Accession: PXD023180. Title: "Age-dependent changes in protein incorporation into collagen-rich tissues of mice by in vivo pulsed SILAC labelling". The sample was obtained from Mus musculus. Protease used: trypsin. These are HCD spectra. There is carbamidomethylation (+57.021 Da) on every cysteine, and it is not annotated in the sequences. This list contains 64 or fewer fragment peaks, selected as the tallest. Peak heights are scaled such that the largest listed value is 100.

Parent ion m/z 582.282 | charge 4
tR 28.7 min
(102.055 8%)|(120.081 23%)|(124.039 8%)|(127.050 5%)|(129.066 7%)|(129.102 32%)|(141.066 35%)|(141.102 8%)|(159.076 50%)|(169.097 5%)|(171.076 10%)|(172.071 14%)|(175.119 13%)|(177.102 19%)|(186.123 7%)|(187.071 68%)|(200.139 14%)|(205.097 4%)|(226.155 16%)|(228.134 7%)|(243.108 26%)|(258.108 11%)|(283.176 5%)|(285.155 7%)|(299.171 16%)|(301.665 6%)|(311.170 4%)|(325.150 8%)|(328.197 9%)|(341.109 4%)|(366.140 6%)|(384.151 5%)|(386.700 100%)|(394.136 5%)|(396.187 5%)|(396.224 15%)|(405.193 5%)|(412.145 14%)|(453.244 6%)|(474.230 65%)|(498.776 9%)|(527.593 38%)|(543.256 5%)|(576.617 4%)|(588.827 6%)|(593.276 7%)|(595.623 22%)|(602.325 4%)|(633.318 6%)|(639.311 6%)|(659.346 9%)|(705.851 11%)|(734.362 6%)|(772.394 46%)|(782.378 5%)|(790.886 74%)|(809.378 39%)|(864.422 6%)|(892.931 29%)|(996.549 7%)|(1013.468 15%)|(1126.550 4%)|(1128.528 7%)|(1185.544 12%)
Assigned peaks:
102.055,immonium E
120.081,immonium F
129.066,int. AG
159.076,a2+
171.076,int. P(ox)G
172.071,int. GN
175.119,y1+
177.102,int. GF-CO
186.123,int. KG
187.071,b2+
200.139,int. NI-CO
205.097,int. GF
226.155,int. PK
228.134,int. NI
243.108,int. AGN
258.108,b3+
283.176,int. GPK
285.155,int. GNI
299.171,int. P(ox)GK
301.665,y5++
386.700,y7++
396.224,int. P(ox)GPK
412.145,b5-NH3+
453.244,int. P(ox)GPKG
474.230,y4+
527.593,y16+++
576.617,y17+++
593.276,y12++
595.623,y18+++
602.325,y5+
633.318,y19+++
639.311,b14-H2O++
659.346,y6+
705.851,y14++
734.362,y15++
772.394,y7+
782.378,y16-NH3++
790.886,y16++
864.422,y17++
892.931,y18++
1013.468,b11+
1128.528,y11+
1185.544,y12+
Top candidate: GEAGNIGFP(ox)GPKGPSGDP(ox)GKP(ox)GER
Est. probability: 0.75
Runners-up: something else (confidence 0.25)